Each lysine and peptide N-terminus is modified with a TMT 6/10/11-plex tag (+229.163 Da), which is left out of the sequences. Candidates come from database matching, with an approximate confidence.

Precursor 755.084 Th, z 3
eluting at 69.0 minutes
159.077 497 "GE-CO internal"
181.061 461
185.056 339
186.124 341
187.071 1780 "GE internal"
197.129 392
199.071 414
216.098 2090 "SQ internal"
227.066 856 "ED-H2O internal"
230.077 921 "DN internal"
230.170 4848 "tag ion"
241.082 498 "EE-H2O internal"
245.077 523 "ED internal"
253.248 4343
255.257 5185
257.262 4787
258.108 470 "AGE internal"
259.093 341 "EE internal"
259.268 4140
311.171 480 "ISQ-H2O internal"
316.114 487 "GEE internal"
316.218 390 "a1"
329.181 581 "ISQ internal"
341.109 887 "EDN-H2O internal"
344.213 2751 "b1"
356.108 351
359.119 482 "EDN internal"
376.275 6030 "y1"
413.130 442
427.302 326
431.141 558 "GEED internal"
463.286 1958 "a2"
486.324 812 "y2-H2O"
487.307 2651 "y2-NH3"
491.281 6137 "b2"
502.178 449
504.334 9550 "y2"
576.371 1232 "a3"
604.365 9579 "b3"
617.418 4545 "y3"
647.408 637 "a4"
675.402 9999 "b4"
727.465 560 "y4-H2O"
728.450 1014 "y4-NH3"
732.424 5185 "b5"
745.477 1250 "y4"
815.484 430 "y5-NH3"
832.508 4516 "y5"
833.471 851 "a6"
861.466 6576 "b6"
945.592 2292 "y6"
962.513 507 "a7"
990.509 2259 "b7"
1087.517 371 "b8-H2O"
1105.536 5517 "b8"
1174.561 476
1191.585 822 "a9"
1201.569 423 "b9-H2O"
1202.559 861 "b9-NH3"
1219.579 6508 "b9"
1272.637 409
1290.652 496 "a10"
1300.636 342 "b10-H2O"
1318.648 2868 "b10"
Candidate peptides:
- NFLAGEEDNVISQIQK - 99%
Molecular formula: C94[13C]8H165N23[15N]2O32; Calculated mass: 2262.2262 Da; Cleavages seen: 15 of 15; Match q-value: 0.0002

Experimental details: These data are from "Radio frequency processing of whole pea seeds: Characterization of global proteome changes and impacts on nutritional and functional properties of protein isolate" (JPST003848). The sample under study is from Lathyrus oleraceus subsp. oleraceus. Experimental condition: material: seed protein isolate. Proteins were subjected to digestion with trypsin. Instrument = Q Exactive.